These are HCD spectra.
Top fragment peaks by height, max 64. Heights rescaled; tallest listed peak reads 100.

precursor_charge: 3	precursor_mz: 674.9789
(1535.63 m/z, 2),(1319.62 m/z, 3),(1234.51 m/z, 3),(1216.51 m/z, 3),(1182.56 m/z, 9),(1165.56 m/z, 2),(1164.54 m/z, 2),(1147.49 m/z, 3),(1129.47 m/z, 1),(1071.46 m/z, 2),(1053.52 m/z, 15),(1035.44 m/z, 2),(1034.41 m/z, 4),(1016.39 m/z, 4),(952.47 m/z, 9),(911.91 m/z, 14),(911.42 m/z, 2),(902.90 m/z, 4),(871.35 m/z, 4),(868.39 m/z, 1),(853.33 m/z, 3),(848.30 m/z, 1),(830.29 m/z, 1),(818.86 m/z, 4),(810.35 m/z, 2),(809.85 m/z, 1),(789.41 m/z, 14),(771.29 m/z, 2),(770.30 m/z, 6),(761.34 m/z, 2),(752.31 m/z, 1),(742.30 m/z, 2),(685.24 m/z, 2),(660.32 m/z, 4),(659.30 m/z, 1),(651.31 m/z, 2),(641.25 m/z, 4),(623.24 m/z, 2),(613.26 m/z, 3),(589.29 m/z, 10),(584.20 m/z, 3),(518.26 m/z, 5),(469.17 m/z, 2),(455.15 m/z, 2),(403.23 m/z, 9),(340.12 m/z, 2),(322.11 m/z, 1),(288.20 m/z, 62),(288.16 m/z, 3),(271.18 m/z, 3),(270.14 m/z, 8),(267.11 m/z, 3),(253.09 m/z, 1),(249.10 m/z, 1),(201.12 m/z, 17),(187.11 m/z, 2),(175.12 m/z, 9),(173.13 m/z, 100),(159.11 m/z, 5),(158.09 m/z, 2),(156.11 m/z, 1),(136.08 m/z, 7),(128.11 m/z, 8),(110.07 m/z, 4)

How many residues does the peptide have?
Residues: 18.

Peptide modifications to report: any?
Yes, as follows: deamidation on N5.

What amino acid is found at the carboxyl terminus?
It is arginine (R).

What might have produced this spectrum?
SISVN(deam)SDHETYLSADDLR
How sure: 0.99
Competing matches: none found

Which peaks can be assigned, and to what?
173.13 is a2, 288.20 is y2, 201.12 is b2, 1053.52 is y9, 911.91 is y16^2, 789.41 is y7, 403.23 is y3, 952.47 is y8, 175.12 is y1, 1182.56 is y10, 270.14 is b3-H2O, 136.08 is immonium Y, 518.26 is y4, 159.11 is internal-SV-CO, 902.90 is y16-H2O^2, 818.86 is y14^2, 110.07 is immonium H, 660.32 is y11^2, 1216.51 is b11-H2O, 267.11 is internal-HE, 271.18 is y2-NH3, 1319.62 is y11, 288.16 is b3, 1234.51 is b11, 1071.46 is b10, 187.11 is internal-SV, 651.31 is y11-H2O^2, 455.15 is internal-N(deam)SDH, 340.12 is internal-SDH, 810.35 is y14-H2O^2 iso1, 158.09 is y1-NH3, 469.17 is internal-SDHE, 253.09 is internal-DH, 868.39 is y15^2, 809.85 is y14-H2O^2, 249.10 is internal-HE-H2O, 322.11 is internal-SDH-H2O, 659.30 is y6-NH3

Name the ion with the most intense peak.
The m/z 173.13 peak is a2, meaning the first 2 residues (SI), charge 1+, minus CO.

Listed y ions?
y1, y2, y3, y4, y7, y8, y9, y10, y11, y14, y15 and y16.

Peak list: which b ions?
b2, b3, b10 and b11.

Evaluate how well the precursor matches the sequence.
Calculated m/z: 674.9799; error: -1.4 ppm.